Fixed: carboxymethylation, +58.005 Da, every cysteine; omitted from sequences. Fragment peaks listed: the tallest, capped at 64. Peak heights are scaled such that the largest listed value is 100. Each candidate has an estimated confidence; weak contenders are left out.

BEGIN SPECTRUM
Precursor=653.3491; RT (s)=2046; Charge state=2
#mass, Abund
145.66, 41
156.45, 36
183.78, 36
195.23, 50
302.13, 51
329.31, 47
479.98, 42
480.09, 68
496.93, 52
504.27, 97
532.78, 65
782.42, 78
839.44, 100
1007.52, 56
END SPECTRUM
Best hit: GALGPAGPP(ox)GGP(ox)GLR
How sure: unlikely, 35%
Alternative assignments: none close
Measured neutral mass: 1304.684 Da
Peak assignments: [(504.27, "y11 2+"), (532.78, "y12 2+"), (782.42, "y8"), (839.44, "y9"), (1007.52, "y11")]

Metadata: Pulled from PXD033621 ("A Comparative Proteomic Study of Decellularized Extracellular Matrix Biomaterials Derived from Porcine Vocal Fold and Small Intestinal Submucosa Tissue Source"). Organism(s): Sus scrofa. Conditions of this sample: material: vocal fold; treatment: native (not decellularized). The enzyme used for digestion was trypsin. The instrument used was Orbitrap Fusion.